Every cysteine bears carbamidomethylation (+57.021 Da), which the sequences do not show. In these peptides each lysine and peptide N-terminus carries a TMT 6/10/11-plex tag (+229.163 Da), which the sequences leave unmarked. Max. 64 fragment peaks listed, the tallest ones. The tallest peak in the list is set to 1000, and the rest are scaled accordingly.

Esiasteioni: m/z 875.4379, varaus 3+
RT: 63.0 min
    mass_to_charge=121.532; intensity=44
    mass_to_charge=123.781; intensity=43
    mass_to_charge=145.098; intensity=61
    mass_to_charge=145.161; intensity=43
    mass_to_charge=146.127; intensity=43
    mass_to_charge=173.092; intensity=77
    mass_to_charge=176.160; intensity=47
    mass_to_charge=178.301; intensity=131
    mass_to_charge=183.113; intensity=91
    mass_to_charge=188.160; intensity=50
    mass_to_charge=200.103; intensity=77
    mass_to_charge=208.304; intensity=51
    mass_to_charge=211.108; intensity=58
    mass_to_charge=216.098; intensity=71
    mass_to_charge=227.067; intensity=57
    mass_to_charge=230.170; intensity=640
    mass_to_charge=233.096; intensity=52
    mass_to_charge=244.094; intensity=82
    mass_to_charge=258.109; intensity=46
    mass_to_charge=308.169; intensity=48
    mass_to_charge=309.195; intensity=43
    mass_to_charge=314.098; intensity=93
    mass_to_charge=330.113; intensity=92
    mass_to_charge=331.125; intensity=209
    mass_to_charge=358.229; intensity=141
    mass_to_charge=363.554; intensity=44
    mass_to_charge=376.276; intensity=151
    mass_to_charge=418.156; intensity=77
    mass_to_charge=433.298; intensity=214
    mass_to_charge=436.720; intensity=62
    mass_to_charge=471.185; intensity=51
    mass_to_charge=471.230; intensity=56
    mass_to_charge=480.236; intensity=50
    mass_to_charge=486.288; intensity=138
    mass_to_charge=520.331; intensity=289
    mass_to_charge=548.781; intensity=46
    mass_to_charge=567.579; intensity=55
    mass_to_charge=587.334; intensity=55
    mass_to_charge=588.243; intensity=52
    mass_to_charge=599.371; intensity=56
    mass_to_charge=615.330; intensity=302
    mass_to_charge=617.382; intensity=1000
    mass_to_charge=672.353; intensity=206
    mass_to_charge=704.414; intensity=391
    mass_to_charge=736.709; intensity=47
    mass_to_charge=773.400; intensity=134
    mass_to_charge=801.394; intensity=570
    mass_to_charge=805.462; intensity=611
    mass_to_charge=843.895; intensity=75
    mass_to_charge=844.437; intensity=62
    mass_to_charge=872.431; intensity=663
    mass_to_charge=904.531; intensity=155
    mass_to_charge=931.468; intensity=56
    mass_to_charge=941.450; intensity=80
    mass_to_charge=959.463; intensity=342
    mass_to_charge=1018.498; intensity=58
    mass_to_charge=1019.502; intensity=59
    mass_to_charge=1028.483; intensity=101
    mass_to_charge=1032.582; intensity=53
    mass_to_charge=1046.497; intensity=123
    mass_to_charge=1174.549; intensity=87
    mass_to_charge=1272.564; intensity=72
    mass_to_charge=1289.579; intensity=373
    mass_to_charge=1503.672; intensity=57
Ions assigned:
145.098  int. TA-CO
173.092  int. TA
200.103  int. AQ
216.098  int. SQ
230.170  whole tag
233.096  int. MT
244.094  int. QD
258.109  int. QE
309.195  y4++
331.125  int. SQD
358.229  b1+
376.276  y1+
418.156  int. SSQD
433.298  y2+
486.288  b2+
520.331  y3+
587.334  a3+
599.371  y4-H2O+
615.330  b3+
617.382  y4+
672.353  b4+
704.414  y5+
773.400  a5+
801.394  b5+
805.462  y6+
844.437  a6+
872.431  b6+
904.531  y7+
931.468  a7+
941.450  b7-H2O+
959.463  b7+
1018.498  a8+
1019.502  a8+ M+1
1028.483  b8-H2O+
1032.582  y8+
1046.497  b8+
1174.549  b9+
1272.564  b10-NH3+
1289.579  b10+
1503.672  b12-H2O+
Proposed peptide: QQEGEASSQDMTAQVTSPSGK
Conf.: 99%
Modifications: only the fixed ones
Backbone bonds with an ion: 18 of 20
Taxon: Mus musculus
Neutral mass: 2623.292 Da

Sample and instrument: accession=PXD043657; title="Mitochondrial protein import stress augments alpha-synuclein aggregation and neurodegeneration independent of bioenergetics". The analysed material came from Mus musculus. Sample conditions: material: spinal cord, Triton X-100 insoluble fraction; extract: 0.5% Triton X-100 insoluble fraction. Cleaved with trypsin. Data acquired on Orbitrap Fusion Lumos.